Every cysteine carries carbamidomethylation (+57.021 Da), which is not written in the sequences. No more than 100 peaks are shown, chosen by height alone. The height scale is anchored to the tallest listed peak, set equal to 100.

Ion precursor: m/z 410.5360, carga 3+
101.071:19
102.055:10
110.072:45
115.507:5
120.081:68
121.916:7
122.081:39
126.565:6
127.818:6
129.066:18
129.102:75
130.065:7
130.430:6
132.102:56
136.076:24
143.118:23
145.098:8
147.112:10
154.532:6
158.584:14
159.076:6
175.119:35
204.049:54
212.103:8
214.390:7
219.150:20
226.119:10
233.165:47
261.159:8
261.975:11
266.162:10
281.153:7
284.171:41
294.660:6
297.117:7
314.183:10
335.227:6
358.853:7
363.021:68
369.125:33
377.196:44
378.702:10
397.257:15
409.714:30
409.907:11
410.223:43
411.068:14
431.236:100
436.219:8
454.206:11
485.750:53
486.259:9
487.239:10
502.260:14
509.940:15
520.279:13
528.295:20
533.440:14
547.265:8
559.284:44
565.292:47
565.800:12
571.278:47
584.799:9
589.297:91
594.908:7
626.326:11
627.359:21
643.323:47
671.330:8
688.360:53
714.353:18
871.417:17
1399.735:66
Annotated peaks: 129.102 [y1-18], 643.323 [y5], 110.072 [imm(H)], 284.171 [y2], 528.295 [y4], 101.071 [a1], 714.353 [y6], 397.257 [y3], 266.162 [y2-18], 487.239 [y9^2+], 147.112 [y1], 297.117 [b3-17]
Candidate: QQGTTADMIHK - 0.90
Molecular formula: C50H84N16O18S
Precursor mass error: -0.7 ppm
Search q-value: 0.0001
Precursor neutral mass: 1228.586 Da

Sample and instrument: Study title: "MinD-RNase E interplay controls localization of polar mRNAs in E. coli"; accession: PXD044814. Taxonomy: Escherichia coli. Minicells purified and lysed; anti-GFP pull-down of MS2-GFP-bound mRNA-protein complexes; on-bead trypsin digestion, C18 stage tips; nano-UPLC (Easy-nLC1000) 240-min gradient on Q Exactive Plus, HCD; MaxQuant/Perseus analysis. Conditions of this sample: strain: chi1488 (minicell-producing); material: minicells (cell poles); extract: anti-GFP pull-down of MS2-GFP-bound RNA, on-bead tryptic digest. Proteins were proteolysed with trypsin. For these measurements the instrument was Q Exactive Plus. The peak lists were processed by MaxQuant, which moves fragments of known charge to their 1+ m/z.